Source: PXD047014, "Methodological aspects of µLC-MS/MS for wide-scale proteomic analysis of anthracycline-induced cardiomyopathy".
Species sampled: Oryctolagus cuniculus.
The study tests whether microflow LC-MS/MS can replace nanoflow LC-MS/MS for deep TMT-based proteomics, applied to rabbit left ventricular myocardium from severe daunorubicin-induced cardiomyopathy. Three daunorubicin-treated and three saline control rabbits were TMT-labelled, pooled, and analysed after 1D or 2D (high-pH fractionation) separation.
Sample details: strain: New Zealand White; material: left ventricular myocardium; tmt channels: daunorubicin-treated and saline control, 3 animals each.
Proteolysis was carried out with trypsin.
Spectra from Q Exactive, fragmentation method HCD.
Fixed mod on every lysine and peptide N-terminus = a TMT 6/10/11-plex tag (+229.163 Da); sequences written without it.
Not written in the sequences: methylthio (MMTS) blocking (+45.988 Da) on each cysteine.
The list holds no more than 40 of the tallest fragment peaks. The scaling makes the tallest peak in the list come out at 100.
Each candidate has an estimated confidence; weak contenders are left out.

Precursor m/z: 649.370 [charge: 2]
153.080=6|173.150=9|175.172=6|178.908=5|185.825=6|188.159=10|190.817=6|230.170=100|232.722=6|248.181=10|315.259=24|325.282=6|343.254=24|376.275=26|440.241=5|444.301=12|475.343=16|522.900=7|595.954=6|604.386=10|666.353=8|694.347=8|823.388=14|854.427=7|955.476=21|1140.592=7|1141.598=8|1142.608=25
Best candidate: LTCTEVK [99%]
Explained intensity: 68%
Bonds covered: 5 of 6
Protein match: Complement factor H (LOC100340175, A0A5F9DPA3)
Organism: Oryctolagus cuniculus
Interpreted peaks: 376.275 = y1 | 475.343 = y2 | 604.386 = y3 | 854.427 = y5 | 955.476 = y6 | 343.254 = b1 | 444.301 = b2 | 694.347 = b4 | 823.388 = b5 | 315.259 = a1 | 666.353 = a4 | 230.170 = intact tag